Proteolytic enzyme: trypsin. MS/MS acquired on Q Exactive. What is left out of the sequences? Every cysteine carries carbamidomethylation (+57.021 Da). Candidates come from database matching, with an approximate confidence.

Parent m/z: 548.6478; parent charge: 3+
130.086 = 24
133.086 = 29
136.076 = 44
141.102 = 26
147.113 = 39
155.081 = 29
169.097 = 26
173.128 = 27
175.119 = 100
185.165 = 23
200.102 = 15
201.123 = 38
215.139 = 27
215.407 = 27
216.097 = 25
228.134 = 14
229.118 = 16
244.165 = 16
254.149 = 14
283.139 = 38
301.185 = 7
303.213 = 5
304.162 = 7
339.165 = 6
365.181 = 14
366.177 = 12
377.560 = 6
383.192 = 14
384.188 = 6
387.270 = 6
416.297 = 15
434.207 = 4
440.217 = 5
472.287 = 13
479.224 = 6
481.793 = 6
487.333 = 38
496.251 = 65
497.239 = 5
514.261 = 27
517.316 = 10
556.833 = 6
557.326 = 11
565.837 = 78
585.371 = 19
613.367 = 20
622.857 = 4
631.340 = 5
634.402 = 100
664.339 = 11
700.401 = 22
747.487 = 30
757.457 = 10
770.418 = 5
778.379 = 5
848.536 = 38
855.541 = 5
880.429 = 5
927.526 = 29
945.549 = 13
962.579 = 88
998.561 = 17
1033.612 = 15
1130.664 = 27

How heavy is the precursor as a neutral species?
From (m/z − 1.00728) × 3 we get 1642.922 Da.

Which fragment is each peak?
175.119 -> y1 +R, 303.213 -> y2 +K, 416.297 -> y3 +I, 487.333 -> y4 +A, 634.402 -> y5 +F, 747.487 -> y6 +L, 848.536 -> y7 +T, 962.579 -> y8 +N, 481.793 -> y8++, 1033.612 -> y9 +A, 517.316 -> y9++, 1130.664 -> y10 +P, 565.837 -> y10++, 622.857 -> y11++ +N, 200.102 -> b2 +QA, 514.261 -> b5 +VTN, 945.549 -> y8-NH3, 556.833 -> y10-H2O++, 557.326 -> y10-NH3++, 383.192 -> b4-NH3, 496.251 -> b5-H2O, 497.239 -> b5-NH3, 664.339 -> b7-H2O, 778.379 -> b8-H2O, 141.102 -> int. PA-CO, 169.097 -> int. PA, 173.128 -> int. VT-CO, 201.123 -> int. VT, 215.139 -> int. TL, 216.097 -> int. TN, 283.139 -> int. NPA, 384.188 -> int. TNPA

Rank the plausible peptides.
QAVTNPANTLFAIKR, 99%

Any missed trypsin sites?
1 skipped, after K14.

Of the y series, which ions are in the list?
y1, y2, y3, y4, y5, y6, y7, y8, y9, y10 and y11.

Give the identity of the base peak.
At m/z 634.402: y5, corresponding to the last 5 residues (FAIKR), charge 1+.